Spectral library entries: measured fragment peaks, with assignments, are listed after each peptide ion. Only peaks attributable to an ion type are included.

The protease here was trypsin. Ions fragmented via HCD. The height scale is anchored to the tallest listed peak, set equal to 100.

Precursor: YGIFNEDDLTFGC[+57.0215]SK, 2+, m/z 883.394
221.093 89 b2
234.145 34 y2
262.119 28 FN internal
334.177 43 b3
451.199 92 y4
598.267 100 y5
699.317 99 y6
812.402 44 y7
927.429 40 y8
1042.449 70 y9
1171.487 39 y10
1285.536 71 y11
1432.611 55 y12
1433.611 58 y12 13C
ID confidence: confident